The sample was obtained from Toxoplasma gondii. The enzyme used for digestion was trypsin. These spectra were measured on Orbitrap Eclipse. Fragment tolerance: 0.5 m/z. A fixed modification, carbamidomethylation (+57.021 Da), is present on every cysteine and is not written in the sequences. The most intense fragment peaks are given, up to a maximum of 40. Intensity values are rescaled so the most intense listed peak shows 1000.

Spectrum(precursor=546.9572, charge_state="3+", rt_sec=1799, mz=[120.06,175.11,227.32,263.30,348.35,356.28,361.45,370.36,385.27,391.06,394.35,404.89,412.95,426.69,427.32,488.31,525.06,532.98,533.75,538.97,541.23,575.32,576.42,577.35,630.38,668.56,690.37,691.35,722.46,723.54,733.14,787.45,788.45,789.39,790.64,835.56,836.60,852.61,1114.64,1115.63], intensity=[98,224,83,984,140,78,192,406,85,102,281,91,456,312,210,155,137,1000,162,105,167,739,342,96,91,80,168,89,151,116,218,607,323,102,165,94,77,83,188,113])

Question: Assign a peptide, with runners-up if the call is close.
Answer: RRPDLTLPDSPSER - 99%

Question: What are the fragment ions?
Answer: y1+ +R 175.11, y4+ +PSE 488.31, y5+ +S 575.32, y6+ +D 690.37, y7+ +P 787.45, y7++ 394.35, y10+ +LTL 1114.64, b4++ 263.30, b6++ +LT 370.36, b7+ +L 852.61, b7++ 426.69, b9++ +PD 532.98, b12++ +SPS 668.56, b6-NH3+ 722.46, b7-NH3+ 835.56, b13++ or y13-H2O++ 733.14, p-H2O+++ 541.23, y6+ isotope 691.35, y7+ isotope 788.45, y10+ isotope 1115.63

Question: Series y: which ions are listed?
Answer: y1, y4, y5, y6, y7 and y10.

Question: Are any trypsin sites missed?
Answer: Number missed: 1, directly after R1.

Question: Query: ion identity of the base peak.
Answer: The peak at m/z 532.98 is b9++: the first 9 residues (RRPDLTLPD), charge 2+.